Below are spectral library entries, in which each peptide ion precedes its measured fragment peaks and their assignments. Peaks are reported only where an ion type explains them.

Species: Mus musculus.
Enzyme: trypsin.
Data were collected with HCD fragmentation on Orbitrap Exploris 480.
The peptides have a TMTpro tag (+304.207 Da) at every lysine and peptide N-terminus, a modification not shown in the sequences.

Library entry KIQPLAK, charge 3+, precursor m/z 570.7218
(305.214 383) <tag ion>
(369.262 381) <b1(2+)>
(425.804 218) <b2(2+)>
(451.320 721) <y1>
(489.834 701) <b3(2+)>
(522.358 588) <y2>
(594.903 184) <b5(2+)>
(630.423 88) <b6(2+)>
(635.442 143) <y3>
(732.496 999) <y4>
(737.519 264) <b1>
(843.528 153) <y5-NH3>
(850.601 94) <b2>
(860.555 76) <y5>
(973.639 172) <y6>
(978.662 152) <b3>
Match probability: 0.99

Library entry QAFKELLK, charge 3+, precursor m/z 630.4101
(120.081 241) <Imm-F>
(305.214 808) <tag ion>
(405.278 149) <a1>
(433.273 533) <b1>
(451.320 999) <y1>
(504.311 326) <b2>
(564.405 364) <y2>
(606.867 248) <b5(2+)>
(623.386 102) <a3>
(651.380 218) <b3>
(663.409 157) <b6(2+)>
(677.490 284) <y3>
(719.950 140) <b7(2+)>
(728.974 85) <y7(2+)>
(806.533 182) <y4>
Match probability: 0.99

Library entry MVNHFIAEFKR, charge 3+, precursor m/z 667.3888
(110.072 999) <Imm-H>
(112.088 57) <Imm-R-NH3>
(120.081 269) <Imm-F>
(175.120 419) <y1>
(252.110 71) <internal-NH>
(285.135 64) <internal-HF>
(305.215 270) <tag ion>
(351.178 56) <internal-VNH>
(377.749 59) <y3(2+)>
(393.717 347) <b4(2+)>
(399.179 83) <internal-NHF>
(408.261 123) <a1>
(436.256 391) <b1>
(467.252 99) <b5(2+)>
(535.325 205) <b2>
(621.374 67) <a3>
(649.369 735) <b3>
(676.396 107) <y8(2+)>
(733.417 63) <y9(2+)>
(754.493 134) <y3>
(758.433 90) <a4>
(782.953 63) <y10(2+)>
(786.429 210) <b4>
(883.538 66) <y4>
(905.502 62) <a5>
(933.498 67) <b5>
(937.540 74) <y5-NH3>
(954.574 292) <y5>
(1067.658 324) <y6>
(1214.726 277) <y7>
(1351.785 150) <y8>
(1465.828 100) <y9>
Match probability: 0.99

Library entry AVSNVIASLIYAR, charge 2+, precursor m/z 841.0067
(136.076 123) <Imm-Y>
(158.093 122) <y1-NH3>
(175.120 691) <y1>
(229.130 110) <y2-NH3>
(246.156 101) <y2>
(254.151 163) <internal-IAS-H2O>
(272.161 78) <internal-IAS>
(301.152 124) <internal-VSN>
(305.215 308) <tag ion>
(348.257 356) <a1>
(376.252 999) <b1>
(392.194 193) <y3-NH3>
(409.220 218) <y3>
(414.236 74) <internal-SNVI>
(475.321 367) <b2>
(522.305 136) <y4>
(562.354 187) <b3>
(635.389 120) <y5>
(676.398 523) <b4>
(722.422 146) <y6>
(747.473 124) <a5>
(775.467 677) <b5>
(793.460 363) <y7>
(832.000 73) <p-H2O(2+)>
(832.493 150) <p-NH3(2+)>
(888.550 218) <b6>
(906.544 403) <y8>
(959.591 101) <b7>
(1005.614 256) <y9>
(1028.611 225) <b8-H2O>
(1046.620 206) <b8>
(1102.629 93) <y10-NH3>
(1119.656 308) <y10>
(1141.692 90) <b9-H2O>
(1159.704 94) <b9>
(1206.688 704) <y11>
(1305.756 603) <y12>
Match probability: 0.99

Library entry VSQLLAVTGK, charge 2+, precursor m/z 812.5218
(216.098 97) <internal-SQ>
(227.176 25) <internal-LL>
(305.214 471) <tag ion>
(329.182 150) <internal-SQL>
(376.288 393) <a1>
(404.283 796) <b1>
(442.267 46) <internal-SQLL>
(451.320 339) <y1>
(491.316 270) <b2>
(508.342 581) <y2>
(591.380 169) <a3>
(601.365 169) <b3-H2O>
(609.391 931) <y3>
(619.375 731) <b3>
(704.465 197) <a4>
(708.460 417) <y4>
(732.460 999) <b4>
(779.497 551) <y5>
(803.516 35) <p-H2O(2+)>
(817.550 94) <a5>
(845.544 912) <b5>
(888.589 47) <a6>
(892.581 304) <y6>
(916.582 797) <b6>
(987.653 48) <y7-H2O>
(1005.665 127) <y7>
(1015.650 381) <b7>
(1098.686 43) <b8-H2O>
(1116.700 150) <b8>
(1133.722 49) <y8>
(1220.755 135) <y9>
Match probability: 0.99